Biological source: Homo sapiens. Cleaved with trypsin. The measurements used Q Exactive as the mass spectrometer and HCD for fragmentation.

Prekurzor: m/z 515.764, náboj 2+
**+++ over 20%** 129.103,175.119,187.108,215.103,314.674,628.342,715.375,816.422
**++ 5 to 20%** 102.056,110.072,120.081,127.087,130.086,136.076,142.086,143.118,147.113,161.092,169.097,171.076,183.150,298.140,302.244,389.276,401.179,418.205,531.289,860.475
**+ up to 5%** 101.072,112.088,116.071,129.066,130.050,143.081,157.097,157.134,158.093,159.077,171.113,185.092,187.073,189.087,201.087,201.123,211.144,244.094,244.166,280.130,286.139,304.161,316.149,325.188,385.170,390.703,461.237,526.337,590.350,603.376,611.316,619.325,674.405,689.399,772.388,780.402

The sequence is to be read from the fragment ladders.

The precursor at m/z 515.764 with charge 2+ has a neutral mass of 1029.513 Da.

Take water plus a proton (19.018) as the start and read the y series from the C-terminus:
y1 175.119: +156.101 = R
y2 304.161: +129.042 = E
y3 418.205: +114.044 = N
y4 531.289: +113.084 = L/I
y5 628.342: +97.053 = P
y6 715.375: +87.033 = S
y7 816.422: +101.047 = T
Going from the last y ion to the whole peptide (MH+): 214.10 = a gap that may be D + V (this step gives no order)

b-ion ladder, read starting at the N-terminus, from a single proton (1.007):
b2 215.103: +214.096 = a gap that may be D + V (this step gives no order)
b3 316.149: +101.046 = T

The steps fix {214.096}TSPLNER, where a mass stands for residues that they leave open. L stands for leucine or isoleucine, which have the same mass.

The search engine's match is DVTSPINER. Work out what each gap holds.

214.096 = DV (calculated 214.095)
Whole peptide: calculated 1029.509 Da, measured 1029.513.

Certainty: 99%
Fragment assignments: 102.056 [E immonium]; 112.088 [R-NH3 immonium]; 157.097 [internal SP-CO]; 158.093 [y1-NH3]; 161.092 [internal TS-CO]; 171.076 [internal TS-H2O]; 175.119 [y1]; 183.150 [internal PI-CO]; 185.092 [internal SP]; 187.108 [a2]; 189.087 [internal TS]; 201.123 [internal VT]; 211.144 [internal PI]; 215.103 [b2]; 244.094 [internal NE]; 286.139 [internal TSP]; 298.140 [b3-H2O]; 304.161 [y2]; 314.674 [y5++]; 316.149 [b3]; 325.188 [internal PIN]; 385.170 [b4-H2O]; 401.179 [y3-NH3]; 418.205 [y3]; 531.289 [y4]; 611.316 [y5-NH3]; 628.342 [y5]; 715.375 [y6]; 816.422 [y7]